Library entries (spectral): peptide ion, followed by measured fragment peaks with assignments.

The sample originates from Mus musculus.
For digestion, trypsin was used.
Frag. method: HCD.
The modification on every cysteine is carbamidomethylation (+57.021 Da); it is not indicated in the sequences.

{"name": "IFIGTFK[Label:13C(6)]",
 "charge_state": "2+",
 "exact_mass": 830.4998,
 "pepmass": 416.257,
 "MZ": [102.092, 103.022, 104.053, 115.022, 120.081, 129.102, 135.122, 136.076, 136.106, 140.143, 141.103, 143.118, 153.133, 155.118, 159.092, 160.043, 169.097, 171.113, 175.119, 177.102, 178.053, 187.025, 187.144, 192.014, 199.181, 203.121, 205.035, 210.025, 221.128, 231.116, 233.165, 237.008, 254.150, 261.160, 271.176, 272.160, 278.034, 282.191, 288.134, 288.203, 291.166, 300.201, 305.562, 319.171, 373.223, 383.237, 391.234, 401.218, 401.249, 419.229, 440.260, 458.270, 474.282, 553.345, 571.355, 585.312, 603.325, 605.288, 627.346, 663.420, 700.412, 718.423, 734.365, 734.454],
 "intensity": [3.6, 11.3, 3.1, 3.0, 100.0, 4.5, 20.4, 3.7, 6.9, 5.9, 4.3, 3.2, 17.6, 22.0, 5.1, 5.3, 3.0, 3.8, 18.2, 10.2, 7.6, 4.9, 8.9, 2.8, 9.0, 16.5, 4.4, 10.4, 4.3, 3.3, 95.1, 3.3, 9.1, 27.0, 3.8, 10.7, 3.8, 6.2, 7.3, 15.8, 3.1, 34.3, 4.7, 3.7, 7.5, 4.0, 6.2, 8.9, 12.3, 5.6, 14.6, 44.5, 9.5, 10.2, 67.3, 3.6, 27.9, 10.4, 6.3, 3.3, 5.1, 44.3, 18.7, 3.7],
 "annotation": ["", "", "", "", "imm F", "", "y1-H2O", "", "y1-NH3", "", "", "internal IG-CO", "y1", "", "", "", "", "internal IG", "", "", "", "", "", "", "", "", "", "", "y4-NH3²⁺", "", "a2", "", "internal IGT-H2O", "b2", "", "internal IGT", "", "y2-H2O", "", "", "", "y2", "", "", "", "y3-H2O", "", "", "y3", "internal FIGT", "y4-H2O", "y4", "", "y5-H2O", "y5", "", "", "", "", "", "y6-H2O", "y6", "", ""]}
Certainty: confident, 99%